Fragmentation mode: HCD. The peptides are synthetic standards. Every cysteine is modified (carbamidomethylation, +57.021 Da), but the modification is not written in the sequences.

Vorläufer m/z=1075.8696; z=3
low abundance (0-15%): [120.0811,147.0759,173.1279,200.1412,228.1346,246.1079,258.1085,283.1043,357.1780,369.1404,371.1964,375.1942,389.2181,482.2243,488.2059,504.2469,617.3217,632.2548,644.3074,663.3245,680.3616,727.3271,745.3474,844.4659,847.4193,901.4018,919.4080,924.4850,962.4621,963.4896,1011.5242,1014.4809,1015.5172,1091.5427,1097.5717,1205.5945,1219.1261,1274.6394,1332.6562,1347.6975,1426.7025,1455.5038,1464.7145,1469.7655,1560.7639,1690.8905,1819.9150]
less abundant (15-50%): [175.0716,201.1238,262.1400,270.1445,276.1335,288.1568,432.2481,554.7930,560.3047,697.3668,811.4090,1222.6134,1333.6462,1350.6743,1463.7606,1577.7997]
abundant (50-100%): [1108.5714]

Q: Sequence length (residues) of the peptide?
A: 29 residues.

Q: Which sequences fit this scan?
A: {"SSISGTEQEIFQVELNLQNPSLNHQGIDK": "99%"}

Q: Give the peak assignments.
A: 120.08 = immonium F, 147.08 = a(2), 173.13 = int. SI-CO, 175.07 = b(2), 200.14 = int. QV-CO, 201.12 = int. SI, 228.13 = int. QV, 246.11 = int. SGT, 258.11 = int. EQ, 262.14 = y(2), 270.14 = b(3)-H2O, 276.13 = int. FQ, 288.16 = b(3), 357.18 = b(4)-H2O, 375.19 = b(4), 389.22 = int. IFQ, 432.25 = y(4), 504.25 = int. FQVE, 554.79 = y(10)++, 560.30 = y(5), 697.37 = y(6), 811.41 = y(7), 901.40 = b(9)-H2O, 919.41 = b(9), 924.49 = y(8), 1011.52 = y(9), 1014.48 = b(10)-H2O, 1015.52 = y(18)-NH3++, 1091.54 = y(10)-NH3, 1097.57 = y(19)++, 1108.57 = y(10), 1205.59 = y(11)-NH3, 1222.61 = y(11), 1332.66 = y(12)-H2O, 1333.65 = b(24)++, 1350.67 = y(12), 1463.76 = y(13), 1560.76 = y(14)-NH3, 1577.80 = y(14), 1690.89 = y(15), 1819.92 = y(16)

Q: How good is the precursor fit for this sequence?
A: m/z calculated: 1075.8723. Resulting error: -2.5 ppm.

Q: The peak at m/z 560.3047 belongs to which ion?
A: m/z: 560.3047 | Ion: y(5) | Description: the last 5 residues (QGIDK), charge 1+

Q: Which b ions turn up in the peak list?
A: b2, b3, b4, b9 and b24.